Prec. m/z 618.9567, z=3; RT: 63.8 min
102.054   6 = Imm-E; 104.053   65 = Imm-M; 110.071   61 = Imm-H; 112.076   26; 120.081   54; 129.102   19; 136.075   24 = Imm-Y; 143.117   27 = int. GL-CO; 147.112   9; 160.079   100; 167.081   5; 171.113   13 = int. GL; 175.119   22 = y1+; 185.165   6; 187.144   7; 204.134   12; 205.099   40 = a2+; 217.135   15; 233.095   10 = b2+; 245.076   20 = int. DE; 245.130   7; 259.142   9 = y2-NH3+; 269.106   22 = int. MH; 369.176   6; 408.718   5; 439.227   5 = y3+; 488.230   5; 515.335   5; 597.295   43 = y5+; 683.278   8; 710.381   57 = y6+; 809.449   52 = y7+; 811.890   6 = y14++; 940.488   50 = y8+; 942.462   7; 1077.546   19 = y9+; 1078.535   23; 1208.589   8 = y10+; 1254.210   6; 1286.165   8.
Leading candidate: MTGLDEMHMVIGTYTR, 0.99
Molecular formula: C78H127N21O25S3
Theoretical neutral mass: 1853.8474 Da
Matched intensity: 62%
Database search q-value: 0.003
Protein match: Adenosine deaminase domain-containing protein (HMPREF9195_00683, A0AA87NSR2)
Location: 43-58
Measured neutral mass: 1853.848 Da
Order taken from the database: M1-T2, G3-E6, G12-T13, Y14-T15

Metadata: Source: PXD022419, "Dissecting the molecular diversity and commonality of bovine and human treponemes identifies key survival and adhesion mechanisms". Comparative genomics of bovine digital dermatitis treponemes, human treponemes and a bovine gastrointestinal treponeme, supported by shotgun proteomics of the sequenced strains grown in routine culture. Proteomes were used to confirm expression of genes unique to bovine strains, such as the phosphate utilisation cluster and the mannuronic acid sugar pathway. Conditions of this sample: material: cell pellet. Protease used: trypsin. These spectra were measured on Q Exactive.